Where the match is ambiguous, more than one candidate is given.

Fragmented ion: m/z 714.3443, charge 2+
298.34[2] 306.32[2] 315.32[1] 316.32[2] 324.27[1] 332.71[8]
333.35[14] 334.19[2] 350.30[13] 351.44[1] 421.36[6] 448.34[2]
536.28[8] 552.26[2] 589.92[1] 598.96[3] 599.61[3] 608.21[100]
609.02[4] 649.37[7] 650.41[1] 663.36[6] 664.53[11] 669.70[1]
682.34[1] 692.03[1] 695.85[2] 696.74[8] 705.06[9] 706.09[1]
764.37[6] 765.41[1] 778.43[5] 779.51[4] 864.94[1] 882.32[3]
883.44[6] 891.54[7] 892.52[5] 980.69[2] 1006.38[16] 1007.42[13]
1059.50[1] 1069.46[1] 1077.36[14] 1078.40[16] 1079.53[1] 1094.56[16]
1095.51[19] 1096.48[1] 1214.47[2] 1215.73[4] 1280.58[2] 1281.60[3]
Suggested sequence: VIHADLDTN[Deamidated]DWK
Estimated probability: 85%
Alternatives: something unlisted (15%)
Calculated mass: 1426.6729 Da
Mass error: +0.8 ppm
Intensity explained: 64%
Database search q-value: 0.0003
Precursor neutral mass: 1426.674 Da
Order not shown by the fragments: V1-I2, T8-N9
Ions assigned: 333.35 y2; 448.34 y3; 664.53 y5; 1078.40 y9; 1215.73 y10; 608.21 y10^2; 350.30 b3; 421.36 b4; 536.28 b5; 649.37 b6; 764.37 b7; 980.69 b9; 1095.51 b10; 1281.60 b11; 1077.36 b10-H2O; 705.06 parent-H2O^2; 351.44 b3+i; 650.41 b6+i; 765.41 b7+i; 1079.53 y9+i; 1096.48 b10+i

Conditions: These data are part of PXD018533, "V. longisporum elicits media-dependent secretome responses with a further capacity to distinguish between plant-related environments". Species sampled: Verticillium longisporum. Sample details: strain: Vl43; material: culture supernatant (exoproteome); medium: simulated xylem medium; time: 4 days in test medium after 4 days pre-culture. For digestion, trypsin was used. Spectra were recorded on LTQ Orbitrap Velos using CID fragmentation. Fragment m/z values are accurate only to about 0.5.